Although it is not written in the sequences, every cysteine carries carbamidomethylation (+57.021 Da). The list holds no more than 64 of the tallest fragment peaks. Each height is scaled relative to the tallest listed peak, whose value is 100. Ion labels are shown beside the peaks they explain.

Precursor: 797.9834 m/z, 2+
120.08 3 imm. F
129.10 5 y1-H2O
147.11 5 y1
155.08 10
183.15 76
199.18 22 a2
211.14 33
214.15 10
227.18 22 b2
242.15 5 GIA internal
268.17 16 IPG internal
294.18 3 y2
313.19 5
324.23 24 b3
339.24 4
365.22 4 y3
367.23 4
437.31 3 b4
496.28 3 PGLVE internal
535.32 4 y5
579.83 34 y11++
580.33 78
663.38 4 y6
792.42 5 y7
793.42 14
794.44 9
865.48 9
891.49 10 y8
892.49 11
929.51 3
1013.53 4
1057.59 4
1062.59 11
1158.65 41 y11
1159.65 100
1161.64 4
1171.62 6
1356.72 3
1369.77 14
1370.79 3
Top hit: ILPIPGLVEQGIAFK [confident, 99%]
PTMs: none; Explained intensity: 34%; Backbone bonds with an ion: 10 of 14; Protein's organism: Amycolatopsis mediterranei; Precursor neutral mass: 1593.952 Da

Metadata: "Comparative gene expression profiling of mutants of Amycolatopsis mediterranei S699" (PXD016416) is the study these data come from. Material from Amycolatopsis mediterranei S699 was analysed. Experimental condition: material: cells. Protein digestion was performed with trypsin. Tandem mass spectra were obtained on Q Exactive.